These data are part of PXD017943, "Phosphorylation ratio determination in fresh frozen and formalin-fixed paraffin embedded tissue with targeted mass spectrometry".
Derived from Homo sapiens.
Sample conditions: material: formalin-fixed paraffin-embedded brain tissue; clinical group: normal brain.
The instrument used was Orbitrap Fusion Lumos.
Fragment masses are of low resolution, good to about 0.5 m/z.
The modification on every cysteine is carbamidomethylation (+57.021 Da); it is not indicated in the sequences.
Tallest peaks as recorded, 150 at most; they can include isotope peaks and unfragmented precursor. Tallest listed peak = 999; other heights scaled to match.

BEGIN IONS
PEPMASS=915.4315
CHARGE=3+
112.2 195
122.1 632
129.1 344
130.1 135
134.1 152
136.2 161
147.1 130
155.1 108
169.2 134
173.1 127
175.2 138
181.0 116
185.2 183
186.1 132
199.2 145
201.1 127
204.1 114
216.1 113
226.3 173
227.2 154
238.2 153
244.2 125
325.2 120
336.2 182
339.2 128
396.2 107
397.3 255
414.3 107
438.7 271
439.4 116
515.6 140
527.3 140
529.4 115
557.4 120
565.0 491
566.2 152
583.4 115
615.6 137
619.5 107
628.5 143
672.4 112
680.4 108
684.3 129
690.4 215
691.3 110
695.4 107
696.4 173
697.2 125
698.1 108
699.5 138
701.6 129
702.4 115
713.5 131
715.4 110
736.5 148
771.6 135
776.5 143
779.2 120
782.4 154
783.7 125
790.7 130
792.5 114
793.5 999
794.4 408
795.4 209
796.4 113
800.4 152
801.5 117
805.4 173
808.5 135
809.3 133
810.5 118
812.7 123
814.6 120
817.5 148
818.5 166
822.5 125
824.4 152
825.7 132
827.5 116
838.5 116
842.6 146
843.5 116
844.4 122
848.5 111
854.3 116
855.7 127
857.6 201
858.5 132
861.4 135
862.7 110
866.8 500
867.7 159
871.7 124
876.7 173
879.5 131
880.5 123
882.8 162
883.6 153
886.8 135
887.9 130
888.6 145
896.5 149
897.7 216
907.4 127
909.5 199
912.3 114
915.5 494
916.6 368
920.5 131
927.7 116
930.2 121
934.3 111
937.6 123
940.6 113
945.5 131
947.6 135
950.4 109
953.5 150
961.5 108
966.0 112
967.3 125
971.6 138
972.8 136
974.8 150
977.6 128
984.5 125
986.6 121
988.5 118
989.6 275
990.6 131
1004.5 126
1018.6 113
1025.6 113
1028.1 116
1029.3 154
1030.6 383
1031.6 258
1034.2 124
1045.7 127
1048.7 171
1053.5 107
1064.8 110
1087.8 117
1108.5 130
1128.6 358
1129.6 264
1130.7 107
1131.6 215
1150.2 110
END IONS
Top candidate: AGKSGTSTPTTPGSTAITPGT[Phospho]PPSYSSR
Match probability: 98%
Calculated mass: 2743.2702 Da
Precursor error: +0.9 ppm
Bond coverage: 9 of 27
Protein: Microtubule-associated protein 2 (MAP2, P11137)
Fragment matches: y1 175.2; y6 696.4; y7 793.5; y10 1128.6; y10++ 565.0; y20++ 1028.1; b2 129.1; b8 690.4; b10 888.6; b11 989.6; b19++ 857.6; y2-H2O 244.2; y10-H3PO4 1030.6; b11-H2O 971.6; immonium Y 136.2; b8 iso1 691.3; y7 iso1 794.4; b11 iso1 990.6; y10-H3PO4 iso1 1031.6; y10 iso1 1129.6